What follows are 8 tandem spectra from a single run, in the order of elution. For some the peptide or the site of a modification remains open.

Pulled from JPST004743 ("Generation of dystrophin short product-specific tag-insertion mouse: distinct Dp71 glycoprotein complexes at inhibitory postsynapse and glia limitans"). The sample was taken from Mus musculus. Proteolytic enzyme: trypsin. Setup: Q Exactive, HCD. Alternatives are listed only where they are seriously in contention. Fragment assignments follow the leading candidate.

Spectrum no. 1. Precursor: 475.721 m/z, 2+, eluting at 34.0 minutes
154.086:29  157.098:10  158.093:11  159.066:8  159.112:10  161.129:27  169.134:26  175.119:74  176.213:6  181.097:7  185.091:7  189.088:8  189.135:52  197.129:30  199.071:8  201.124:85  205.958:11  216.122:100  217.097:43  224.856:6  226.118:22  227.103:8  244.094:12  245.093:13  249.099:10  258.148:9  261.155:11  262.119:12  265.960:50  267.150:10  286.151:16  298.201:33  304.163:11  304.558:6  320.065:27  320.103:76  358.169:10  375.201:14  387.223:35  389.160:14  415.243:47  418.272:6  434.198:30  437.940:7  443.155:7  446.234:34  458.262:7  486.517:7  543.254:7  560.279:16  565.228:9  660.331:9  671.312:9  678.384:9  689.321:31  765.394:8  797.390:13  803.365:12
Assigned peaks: none
ID: unassigned

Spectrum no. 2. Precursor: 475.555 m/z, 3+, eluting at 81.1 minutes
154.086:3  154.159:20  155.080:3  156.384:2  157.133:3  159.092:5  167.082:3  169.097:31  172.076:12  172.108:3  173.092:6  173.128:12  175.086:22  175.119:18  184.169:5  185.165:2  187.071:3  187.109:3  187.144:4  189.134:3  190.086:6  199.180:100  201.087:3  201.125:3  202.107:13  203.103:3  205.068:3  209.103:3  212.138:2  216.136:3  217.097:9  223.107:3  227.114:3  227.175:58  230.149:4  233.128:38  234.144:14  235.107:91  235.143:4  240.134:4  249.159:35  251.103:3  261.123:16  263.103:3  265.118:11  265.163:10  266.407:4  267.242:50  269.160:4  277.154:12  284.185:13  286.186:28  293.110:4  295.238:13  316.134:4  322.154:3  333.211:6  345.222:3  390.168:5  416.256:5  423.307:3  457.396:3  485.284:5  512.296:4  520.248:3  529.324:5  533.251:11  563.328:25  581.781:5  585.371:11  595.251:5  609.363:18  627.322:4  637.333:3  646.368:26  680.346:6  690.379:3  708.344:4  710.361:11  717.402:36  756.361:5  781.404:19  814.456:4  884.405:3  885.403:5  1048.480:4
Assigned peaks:
mz,ion
189.134,y1
286.186,y2
529.324,y4
265.163,y4++
533.251,y8++
581.781,y9++
263.103,b2
172.108,y1-NH3
269.160,y2-NH3
512.296,y4-NH3
627.322,y5-NH3
756.361,y6-NH3
885.403,y7-NH3
235.107,a2
ID: DFPYEEDSRPR(me), probability 0.70

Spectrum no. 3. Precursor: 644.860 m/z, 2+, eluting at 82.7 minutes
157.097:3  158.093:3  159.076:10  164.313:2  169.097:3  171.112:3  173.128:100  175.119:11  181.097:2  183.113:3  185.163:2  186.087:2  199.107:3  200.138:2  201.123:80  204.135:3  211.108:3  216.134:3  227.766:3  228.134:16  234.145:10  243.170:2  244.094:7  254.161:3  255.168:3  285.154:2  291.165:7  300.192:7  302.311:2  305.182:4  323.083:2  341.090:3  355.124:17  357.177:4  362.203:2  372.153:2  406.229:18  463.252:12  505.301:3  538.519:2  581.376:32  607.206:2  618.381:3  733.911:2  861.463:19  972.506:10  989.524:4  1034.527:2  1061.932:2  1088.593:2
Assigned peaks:
mz,ion
234.145,y2
305.182,y3
406.229,y4
505.301,y5
618.381,y6
861.463,y8
989.524,y9
1088.593,y10
201.123,b2
300.192,b3
216.134,y2-H2O
972.506,y9-NH3
183.113,b2-H2O
173.128,a2
158.093,internal-QG-CO
159.076,internal-AS
186.087,internal-QG
200.138,internal-VQ-CO
228.134,internal-VQ
244.094,internal-GE(cam)
285.154,internal-VQG
357.177,internal-GE(cam)L
372.153,internal-QGE(cam)
ID: SLVQGE(cam)LVTASK, probability 0.75

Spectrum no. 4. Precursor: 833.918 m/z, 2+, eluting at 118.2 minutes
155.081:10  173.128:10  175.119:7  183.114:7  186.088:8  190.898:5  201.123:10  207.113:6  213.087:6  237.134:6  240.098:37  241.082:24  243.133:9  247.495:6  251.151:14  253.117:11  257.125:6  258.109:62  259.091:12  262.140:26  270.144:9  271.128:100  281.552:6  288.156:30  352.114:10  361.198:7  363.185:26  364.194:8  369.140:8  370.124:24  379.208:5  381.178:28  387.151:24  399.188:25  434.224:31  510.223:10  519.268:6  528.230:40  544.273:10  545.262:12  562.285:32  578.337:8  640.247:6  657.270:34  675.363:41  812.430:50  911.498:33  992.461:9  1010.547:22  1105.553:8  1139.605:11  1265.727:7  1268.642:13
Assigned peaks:
mz,ion
262.140,y2
363.185,y3
434.224,y4
562.285,y5
675.363,y6
812.430,y7
911.498,y8
1010.547,y9
1139.605,y10
1268.642,y11
271.128,b2
399.188,b3
528.230,b4
657.270,b5
992.461,b8
1105.553,b9
544.273,y5-H2O
545.262,y5-NH3
253.117,b2-H2O
381.178,b3-H2O
510.223,b4-H2O
640.247,b5-NH3
243.133,a2
237.134,internal-VH
240.098,internal-EQ-H2O
241.082,internal-EE-H2O
251.151,internal-HL
258.109,internal-EQ
259.091,internal-EE
369.140,internal-EQE-H2O
379.208,internal-HLQ
387.151,internal-EQE
ID: (fo)-LEQEEVVHLQATDK, probability 0.80

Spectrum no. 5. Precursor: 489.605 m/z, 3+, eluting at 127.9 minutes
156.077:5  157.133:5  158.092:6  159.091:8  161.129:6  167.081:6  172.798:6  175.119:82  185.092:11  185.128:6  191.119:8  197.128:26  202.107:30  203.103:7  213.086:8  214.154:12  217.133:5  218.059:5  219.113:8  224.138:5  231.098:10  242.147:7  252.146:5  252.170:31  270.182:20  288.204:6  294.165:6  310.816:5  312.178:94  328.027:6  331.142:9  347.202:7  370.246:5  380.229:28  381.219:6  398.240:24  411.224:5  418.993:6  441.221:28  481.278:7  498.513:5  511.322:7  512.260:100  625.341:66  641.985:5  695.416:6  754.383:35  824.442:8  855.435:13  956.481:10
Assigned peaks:
mz,ion
175.119,y1
312.178,y2
441.221,y3
512.260,y4
625.341,y5
754.383,y6
855.435,y7
956.481,y8
270.182,b2
398.240,b3
511.322,b4
158.092,y1-NH3
294.165,y2-H2O
252.170,b2-H2O
380.229,b3-H2O
695.416,b6-H2O
370.246,a3
157.133,internal-LA-CO
185.092,internal-TT-H2O
185.128,internal-LA
203.103,internal-TT
213.086,internal-TE-H2O
231.098,internal-TE
ID: (fo)-LKQITTELAEHR, probability 0.90
Modified residues: formylation on the N-terminus | Elemental formula: C63H107N19O21 | Calculated monoisotopic mass: 1465.7889 Da | Share of listed intensity explained: 74% | From protein: PH and SEC7 domain-containing protein 3 (Psd3, Q2PFD7) | Order not fixed by the main ion series: L1-K2

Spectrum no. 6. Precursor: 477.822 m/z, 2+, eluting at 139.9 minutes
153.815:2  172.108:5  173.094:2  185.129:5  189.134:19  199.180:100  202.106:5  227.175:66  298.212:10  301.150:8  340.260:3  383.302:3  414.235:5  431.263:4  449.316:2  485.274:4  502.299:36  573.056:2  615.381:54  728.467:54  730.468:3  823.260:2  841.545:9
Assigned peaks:
mz,ion
189.134,y1
431.263,y3
502.299,y4
615.381,y5
728.467,y6
841.545,y7
227.175,b2
340.260,b3
172.108,y1-NH3
301.150,y2-NH3
414.235,y3-NH3
485.274,y4-NH3
199.180,a2
185.129,internal-LA
298.212,internal-ILA
ID: LLILALER(me), probability 0.90
Modified residues: methylation on R8 | Elemental formula: C45H83N11O11 | Calculated monoisotopic mass: 953.6274 Da | Share of listed intensity explained: 95% | Order not fixed by the main ion series: L6-E7

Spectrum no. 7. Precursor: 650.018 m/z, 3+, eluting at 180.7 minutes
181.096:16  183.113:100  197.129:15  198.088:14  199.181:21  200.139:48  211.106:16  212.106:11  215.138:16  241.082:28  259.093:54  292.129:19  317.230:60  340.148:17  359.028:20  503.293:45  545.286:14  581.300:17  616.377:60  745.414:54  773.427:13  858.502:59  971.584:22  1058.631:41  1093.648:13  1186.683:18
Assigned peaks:
mz,ion
317.230,y2
503.293,y4
616.377,y5
745.414,y6
858.502,y7
971.584,y8
1058.631,y9
1186.683,y10
211.106,b2-NH3
340.148,b3-NH3
581.300,b5-H2O
200.139,a2
241.082,internal-EE-H2O
259.093,internal-EE
292.129,internal-YQ
ID: QVEELYQSLLELGEK(me)R, probability 0.40; alternatively QVEELYQSLLELGEKR(me), probability 0.35; alternatively QVEELYQSLLELGE(me)KR, probability 0.15
Positional isomers that this scan does not fully resolve.
From protein: Spectrin alpha chain, non-erythrocytic 1 (Sptan1, P16546)

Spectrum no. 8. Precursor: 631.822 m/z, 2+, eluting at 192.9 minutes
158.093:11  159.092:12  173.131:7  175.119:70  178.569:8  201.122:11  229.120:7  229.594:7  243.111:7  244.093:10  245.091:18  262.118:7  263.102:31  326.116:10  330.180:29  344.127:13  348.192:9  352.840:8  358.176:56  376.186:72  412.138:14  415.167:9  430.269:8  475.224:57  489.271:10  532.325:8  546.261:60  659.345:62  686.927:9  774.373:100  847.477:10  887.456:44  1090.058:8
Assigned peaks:
mz,ion
175.119,y1
475.224,y4
546.261,y5
659.345,y6
330.180,y6++
774.373,y7
887.456,y8
263.102,b2
376.186,b3
489.271,b4
158.093,y1-NH3
245.091,b2-H2O
358.176,b3-H2O
348.192,a3
201.122,internal-SL
229.120,internal-ID
243.111,internal-AGN
244.093,internal-NE
ID: (fo)-FSLIDLAGNER, probability 0.80; alternatively FS(fo)LIDLAGNER, probability 0.10
Positional isomers that this scan does not fully resolve.
From protein: Kinesin-like protein KIF2A (Kif2a, P28740)